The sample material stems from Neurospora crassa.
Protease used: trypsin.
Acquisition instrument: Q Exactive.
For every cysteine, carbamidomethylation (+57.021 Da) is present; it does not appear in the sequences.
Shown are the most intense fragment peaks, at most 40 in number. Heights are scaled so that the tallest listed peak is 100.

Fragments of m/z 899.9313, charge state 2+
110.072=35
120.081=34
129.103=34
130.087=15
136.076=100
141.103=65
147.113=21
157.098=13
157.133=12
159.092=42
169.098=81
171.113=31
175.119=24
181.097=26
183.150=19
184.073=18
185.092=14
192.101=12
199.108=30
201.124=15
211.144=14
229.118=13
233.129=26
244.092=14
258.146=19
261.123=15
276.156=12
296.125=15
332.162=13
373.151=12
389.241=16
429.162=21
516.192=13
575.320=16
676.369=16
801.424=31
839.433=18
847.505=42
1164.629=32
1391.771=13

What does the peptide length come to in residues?
Number of residues: 15.

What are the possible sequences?
APYPSEDSIYTWLEK (99%)

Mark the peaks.
y1: 147.113
y2: 276.156
y3: 389.241
y4: 575.320
y5: 676.369
y6: 839.433
b2: 169.098
b3: 332.162
y1-H2O: 129.103
y1-NH3: 130.087
y2-H2O: 258.146
a2: 141.103
internal PS-CO: 157.098
internal PS: 185.092
internal SI: 201.124
internal PY-CO: 233.129
internal PY: 261.123
internal PSED: 429.162
internal PSEDS: 516.192
Y immonium: 136.076
W immonium: 159.092

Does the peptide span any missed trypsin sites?
No site was missed.